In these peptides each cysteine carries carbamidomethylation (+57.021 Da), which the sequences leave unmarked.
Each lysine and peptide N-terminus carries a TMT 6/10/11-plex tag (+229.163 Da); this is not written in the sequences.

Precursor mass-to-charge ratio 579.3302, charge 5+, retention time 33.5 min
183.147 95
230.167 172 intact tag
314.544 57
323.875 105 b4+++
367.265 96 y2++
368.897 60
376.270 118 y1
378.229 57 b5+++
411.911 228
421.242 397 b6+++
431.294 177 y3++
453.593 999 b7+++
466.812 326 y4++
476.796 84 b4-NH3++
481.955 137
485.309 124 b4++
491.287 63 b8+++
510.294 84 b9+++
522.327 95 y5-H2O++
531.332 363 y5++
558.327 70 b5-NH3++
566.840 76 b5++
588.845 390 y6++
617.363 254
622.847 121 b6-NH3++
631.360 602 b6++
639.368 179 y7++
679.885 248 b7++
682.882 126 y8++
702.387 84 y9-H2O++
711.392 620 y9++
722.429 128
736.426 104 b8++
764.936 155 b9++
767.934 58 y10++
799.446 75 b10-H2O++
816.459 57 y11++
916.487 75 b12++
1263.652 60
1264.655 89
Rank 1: RKPEYEPIGSTDEAQKK - secure
Backbone bonds with an ion: 13 of 16 | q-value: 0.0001 | Protein match: ADP-ribosylation factor GTPase-activating protein 3 (Arfgap3, Q9D8S3) | Taxon: Mus musculus

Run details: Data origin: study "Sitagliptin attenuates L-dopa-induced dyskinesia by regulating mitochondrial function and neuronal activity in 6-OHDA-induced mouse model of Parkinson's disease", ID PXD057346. The sample under study is from Mus musculus. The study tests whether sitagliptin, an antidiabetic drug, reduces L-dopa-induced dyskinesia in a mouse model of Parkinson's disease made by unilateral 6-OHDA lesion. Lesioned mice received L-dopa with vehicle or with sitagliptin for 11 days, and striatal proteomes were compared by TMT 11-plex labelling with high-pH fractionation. Sample details: run type: fraction series; material: striatum; mixed conditions: vehicle + L-dopa and sitagliptin + L-dopa; fraction: fraction 01. Protease: trypsin. These are HCD spectra acquired on Orbitrap Exploris 240.